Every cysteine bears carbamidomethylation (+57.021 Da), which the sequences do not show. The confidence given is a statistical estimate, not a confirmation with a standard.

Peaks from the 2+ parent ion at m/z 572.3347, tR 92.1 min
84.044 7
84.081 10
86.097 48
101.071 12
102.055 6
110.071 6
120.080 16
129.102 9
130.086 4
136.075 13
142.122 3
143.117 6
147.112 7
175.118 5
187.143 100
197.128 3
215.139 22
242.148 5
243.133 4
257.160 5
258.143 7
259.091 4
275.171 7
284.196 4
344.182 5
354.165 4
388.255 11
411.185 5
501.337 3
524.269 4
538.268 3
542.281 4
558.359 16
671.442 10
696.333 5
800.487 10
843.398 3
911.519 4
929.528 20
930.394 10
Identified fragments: 147.112 y(1) +K, 275.171 y(2) +Q, 388.255 y(3) +L, 501.337 y(4) +L, 558.359 y(5) +G, 671.442 y(6) +L, 800.487 y(7) +E, 929.528 y(8) +E, 215.139 b(2) +TL, 344.182 b(3) +E, 129.102 y(1)-H2O, 130.086 y(1)-NH3, 257.160 y(2)-H2O, 258.143 y(2)-NH3, 911.519 y(8)-H2O, 197.128 b(2)-H2O, 187.143 a(2), 242.148 int LQ, 243.133 int LE, 259.091 int EE, 284.196 int LGL, 84.044 imm. E-H2O, 84.081 imm. K-NH3, 86.097 imm. L/I, 101.071 imm. Q, 102.055 imm. E
Match: TLEELGLLQK
Chance of being right: 0.99
Modifications: none
Matched intensity: 80%
Cleavages seen: 8 of 9
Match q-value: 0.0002
Protein: Transmembrane protein 120B,Transmembrane protein 120 homolog,Transmembrane protein 120B-B,Transmembrane protein 120A,Transmembrane protein 120B-A (MEDL_9252, A0A8S3QC25)

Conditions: Sample species: Mytilus edulis. Sample details: material: digestive gland mitochondria; extract: phosphoprotein enrichment; treatment: normoxic control. Protease used: trypsin. Instrument | Q Exactive.